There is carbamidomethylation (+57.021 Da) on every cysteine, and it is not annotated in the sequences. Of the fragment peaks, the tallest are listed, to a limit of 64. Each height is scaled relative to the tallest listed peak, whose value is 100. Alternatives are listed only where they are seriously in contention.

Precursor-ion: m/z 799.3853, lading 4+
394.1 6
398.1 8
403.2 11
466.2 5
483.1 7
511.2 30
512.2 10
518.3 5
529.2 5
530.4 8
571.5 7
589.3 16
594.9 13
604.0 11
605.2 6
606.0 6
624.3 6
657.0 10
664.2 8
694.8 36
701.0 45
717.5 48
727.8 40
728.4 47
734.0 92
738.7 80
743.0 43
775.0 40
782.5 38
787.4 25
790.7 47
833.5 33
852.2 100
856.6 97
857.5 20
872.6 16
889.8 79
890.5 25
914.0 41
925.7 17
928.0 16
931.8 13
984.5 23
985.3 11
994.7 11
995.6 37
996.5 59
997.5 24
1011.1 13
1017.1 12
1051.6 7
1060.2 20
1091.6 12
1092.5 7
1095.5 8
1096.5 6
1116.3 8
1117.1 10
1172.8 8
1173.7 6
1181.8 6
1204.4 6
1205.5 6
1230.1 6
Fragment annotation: 403.2 -> y3 +KQK; 518.3 -> y4 +D; 589.3 -> y5 +A; 833.5 -> y7 +IM; 996.5 -> y8 +Y; 1095.5 -> y9 +V; 717.5 -> y12++ +SHN; 775.0 -> y13++ +N[+0.9840]; 856.6 -> y14++ +Y; 1116.3 -> y18++; 787.4 -> y19+++ +K; 852.2 -> y21+++ +GH; 889.8 -> y22+++ +L; 529.2 -> b5; 604.0 -> b11++; 1181.8 -> b20++; 931.8 -> b24+++; 398.1 -> b4-H2O; 624.3 -> b6-H2O; 872.6 -> b15-H2O++; 511.2 -> b5-H2O or y13-H2O+++; 984.5 -> b17-H2O++ or y25+++; 997.5 -> y8 13C; 1096.5 -> y9 13C
Peptide: EDGNILGHKLEYNYN[+0.9840]SHNVYIMADKQK, probability 60%; or EDGNILGHKLEYNYNSHN[+0.9840]VYIMADKQK, probability 20%; or EDGNILGHKLEYN[+0.9840]YNSHNVYIMADKQK, probability 10%
Localization is not certain.
Protein match: Green fluorescent protein (GFP, P42212); Protein positions: 132-158

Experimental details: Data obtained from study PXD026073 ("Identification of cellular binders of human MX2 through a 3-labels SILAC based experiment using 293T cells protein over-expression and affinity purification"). The analysed material came from Homo sapiens. Proteolytic enzyme: trypsin. The spectra were recorded on LTQ Orbitrap Velos. Fragments were measured at unit resolution, so match them within 0.5 m/z.